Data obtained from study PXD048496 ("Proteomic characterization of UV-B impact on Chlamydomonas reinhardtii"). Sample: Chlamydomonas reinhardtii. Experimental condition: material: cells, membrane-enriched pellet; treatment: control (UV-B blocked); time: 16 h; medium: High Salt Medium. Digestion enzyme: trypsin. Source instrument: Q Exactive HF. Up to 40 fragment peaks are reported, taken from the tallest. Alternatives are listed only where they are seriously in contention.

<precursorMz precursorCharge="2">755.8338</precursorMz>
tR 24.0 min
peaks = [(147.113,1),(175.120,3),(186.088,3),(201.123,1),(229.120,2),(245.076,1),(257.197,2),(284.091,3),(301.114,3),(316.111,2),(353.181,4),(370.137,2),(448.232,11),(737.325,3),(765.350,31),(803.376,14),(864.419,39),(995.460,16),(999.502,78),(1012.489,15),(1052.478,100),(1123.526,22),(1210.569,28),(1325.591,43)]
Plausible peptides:
#1 GQDSAGMVTTDWSR [99%]
Monoisotopic mass: 1509.6518 Da
Precursor error: +0.8 ppm
Cleavages seen: 9 of 13
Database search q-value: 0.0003
Explained peaks: 175.12: y_1, 186.09: b_2, 201.12: internal VT, 284.09: b_3-NH3, 301.11: b_3, 370.14: b_4-H2O, 448.23: y_3, 765.35: y_6, 864.42: y_7, 995.46: y_8, 1052.48: y_9, 1123.53: y_10, 1210.57: y_11, 1325.59: y_12